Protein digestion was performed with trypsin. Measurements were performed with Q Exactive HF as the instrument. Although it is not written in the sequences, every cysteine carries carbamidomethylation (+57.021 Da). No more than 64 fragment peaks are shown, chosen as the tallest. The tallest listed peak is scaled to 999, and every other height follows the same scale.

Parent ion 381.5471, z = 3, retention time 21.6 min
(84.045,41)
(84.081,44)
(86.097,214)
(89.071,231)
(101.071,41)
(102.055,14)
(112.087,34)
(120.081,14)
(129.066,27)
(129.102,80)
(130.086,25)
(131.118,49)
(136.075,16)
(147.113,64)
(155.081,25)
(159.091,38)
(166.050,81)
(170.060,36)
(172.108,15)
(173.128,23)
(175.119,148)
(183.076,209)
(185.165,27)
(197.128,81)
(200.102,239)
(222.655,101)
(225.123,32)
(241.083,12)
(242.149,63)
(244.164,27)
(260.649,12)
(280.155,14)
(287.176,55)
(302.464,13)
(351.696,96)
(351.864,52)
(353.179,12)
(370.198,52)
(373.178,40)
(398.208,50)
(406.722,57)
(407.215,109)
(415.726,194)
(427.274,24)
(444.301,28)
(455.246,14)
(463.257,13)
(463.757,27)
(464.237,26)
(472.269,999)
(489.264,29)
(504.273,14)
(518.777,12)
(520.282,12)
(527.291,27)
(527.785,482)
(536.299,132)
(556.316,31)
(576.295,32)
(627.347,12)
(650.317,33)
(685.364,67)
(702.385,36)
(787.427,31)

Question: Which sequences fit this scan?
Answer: AQLQEEIRR (99%)

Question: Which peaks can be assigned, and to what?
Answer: 84.05: immonium E-H2O | 86.10: immonium L/I | 101.07: immonium Q | 102.06: immonium E | 112.09: immonium R-NH3 | 172.11: a2 | 175.12: y1 | 183.08: b2-NH3 | 200.10: b2 | 222.66: y3++ | 242.15: QL internal | 287.18: y4++ | 351.70: y5++ | 406.72: y6-H2O++ | 407.22: y6-NH3++ | 415.73: y6++ | 427.27: y3-NH3 | 444.30: y3 | 463.76: y7-NH3++ | 472.27: y7++ | 527.29: y8-H2O++ | 527.79: y8-NH3++ | 536.30: y8++ | 556.32: y4-NH3 | 685.36: y5-NH3 | 702.39: y5

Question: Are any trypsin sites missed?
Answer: 1, namely after R8.

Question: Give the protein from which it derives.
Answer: non-specific serine/threonine protein kinase (A0A7M7QLY2), residues 322 to 330; number of other genes with the same peptide: 7.

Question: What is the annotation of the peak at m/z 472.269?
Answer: At m/z 472.269: y7++, corresponding to the last 7 residues (LQEEIRR), charge 2+.